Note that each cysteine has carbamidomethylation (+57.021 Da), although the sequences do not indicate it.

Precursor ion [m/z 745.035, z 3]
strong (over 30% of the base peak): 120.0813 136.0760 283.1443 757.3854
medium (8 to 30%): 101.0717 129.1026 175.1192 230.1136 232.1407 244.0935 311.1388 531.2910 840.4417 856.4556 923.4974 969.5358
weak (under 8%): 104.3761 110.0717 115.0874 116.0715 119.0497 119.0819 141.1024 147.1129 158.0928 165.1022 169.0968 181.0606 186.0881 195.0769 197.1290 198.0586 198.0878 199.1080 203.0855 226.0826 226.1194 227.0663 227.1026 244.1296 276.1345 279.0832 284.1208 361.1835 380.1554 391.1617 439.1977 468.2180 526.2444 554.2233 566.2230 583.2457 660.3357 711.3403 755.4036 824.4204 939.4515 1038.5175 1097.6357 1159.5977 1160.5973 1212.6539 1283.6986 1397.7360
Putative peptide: YFQDPANNADKLVPEGIEGR
Confidence: 99%
Modified residues: none
Monoisotopic mass: 2232.0811 Da
Explained intensity: 79%
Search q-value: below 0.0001
Organism: Bordetella bronchiseptica
Neutral mass: 2232.083 Da
Identified fragments:
mz,ion
101.0717,immonium Q
120.0813,immonium F
136.0760,immonium Y
141.1024,internal PA-CO
158.0928,y1-NH3
169.0968,internal PA
175.1192,y1
186.0881,internal AN
197.1290,internal VP
199.1080,internal PE-CO
227.1026,internal PE
232.1407,y2
244.0935,internal QD
244.1296,internal DK
276.1345,internal FQ
283.1443,a2
311.1388,b2
361.1835,y3
391.1617,internal FQD
439.1977,b3
468.2180,internal PANNA
531.2910,y5
554.2233,b4
583.2457,internal PANNAD
660.3357,y6
757.3854,y7
840.4417,y16++
856.4556,y8
969.5358,y9
1097.6357,y10
1212.6539,y11
1283.6986,y12
1397.7360,y13

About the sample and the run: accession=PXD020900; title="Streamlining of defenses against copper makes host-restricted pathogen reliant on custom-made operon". Sample source (organism): Bordetella bronchiseptica. French press lysis; ultracentrifugation into soluble and insoluble fractions; short SDS-PAGE stacking, one gel slice per sample, in-gel trypsin digestion; nanoLC C18 500 mm, 170 min gradient; Q Exactive HCD top-15 DDA. Proteins were cut into peptides with trypsin. Mass spectrometer: Q Exactive.